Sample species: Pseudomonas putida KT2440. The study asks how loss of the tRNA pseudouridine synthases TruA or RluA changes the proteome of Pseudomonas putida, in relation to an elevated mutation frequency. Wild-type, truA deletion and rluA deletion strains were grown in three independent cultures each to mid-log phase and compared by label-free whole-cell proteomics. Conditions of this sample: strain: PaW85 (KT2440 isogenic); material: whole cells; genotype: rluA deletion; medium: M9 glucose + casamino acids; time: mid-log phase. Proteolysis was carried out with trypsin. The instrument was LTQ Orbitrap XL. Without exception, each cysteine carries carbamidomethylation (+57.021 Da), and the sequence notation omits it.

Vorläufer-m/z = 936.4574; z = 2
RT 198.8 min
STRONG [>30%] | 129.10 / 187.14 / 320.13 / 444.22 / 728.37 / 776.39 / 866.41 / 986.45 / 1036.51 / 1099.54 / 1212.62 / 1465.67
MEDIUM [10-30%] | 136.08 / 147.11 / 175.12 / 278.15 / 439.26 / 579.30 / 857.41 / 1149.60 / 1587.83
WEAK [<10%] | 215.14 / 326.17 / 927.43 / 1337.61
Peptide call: TLGSDWLIEEGLNPGDR [99%]
Modifications: none
Molecular formula: C81H126N22O29
Error: -3.1 ppm
Explained intensity: 53%
Species: Pseudomonas putida
Observed mass: 1870.900 Da
Stretches of unproven order: T1-L2, G3-W6, G11-N13, P14-D16
Fragment annotation: y1 175.12, y4 444.22, y7 728.37, y8 857.41, y9 986.45, y10 1099.54, y11 1212.62, b2 215.14, a2 187.14